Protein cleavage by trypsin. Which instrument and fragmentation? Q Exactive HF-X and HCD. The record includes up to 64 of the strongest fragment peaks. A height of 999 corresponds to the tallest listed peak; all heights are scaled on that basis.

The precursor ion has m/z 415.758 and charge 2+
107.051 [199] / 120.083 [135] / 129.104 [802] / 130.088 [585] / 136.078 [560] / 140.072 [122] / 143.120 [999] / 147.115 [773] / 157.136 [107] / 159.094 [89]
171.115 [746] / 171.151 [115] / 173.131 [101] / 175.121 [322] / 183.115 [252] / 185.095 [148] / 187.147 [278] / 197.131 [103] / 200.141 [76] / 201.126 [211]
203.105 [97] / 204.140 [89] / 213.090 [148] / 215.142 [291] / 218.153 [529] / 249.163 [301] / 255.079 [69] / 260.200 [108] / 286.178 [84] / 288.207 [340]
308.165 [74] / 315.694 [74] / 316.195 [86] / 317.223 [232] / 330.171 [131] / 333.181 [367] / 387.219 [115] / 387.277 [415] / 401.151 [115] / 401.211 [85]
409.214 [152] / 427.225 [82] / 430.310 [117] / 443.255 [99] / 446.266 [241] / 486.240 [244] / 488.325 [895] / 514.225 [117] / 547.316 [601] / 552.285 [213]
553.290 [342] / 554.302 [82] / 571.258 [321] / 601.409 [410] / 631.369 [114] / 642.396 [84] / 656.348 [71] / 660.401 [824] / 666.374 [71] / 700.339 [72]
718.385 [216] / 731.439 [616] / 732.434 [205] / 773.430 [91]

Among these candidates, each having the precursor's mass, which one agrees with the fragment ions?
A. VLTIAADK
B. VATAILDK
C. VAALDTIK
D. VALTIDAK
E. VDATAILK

Selected: D, VALTIDAK.

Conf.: 99%
Ion assignments: {"129.104": "y1-H2O", "130.088": "y1-NH3", "143.120": "a2", "147.115": "y1", "171.115": "b2", "200.141": "y2-H2O", "201.126": "y2-NH3", "218.153": "y2", "286.178": "internal ALT", "330.171": "internal TID", "333.181": "y3", "401.211": "internal TIDA", "443.255": "internal LTID", "446.266": "y4", "547.316": "y5", "642.396": "y6-H2O", "660.401": "y6", "731.439": "y7"}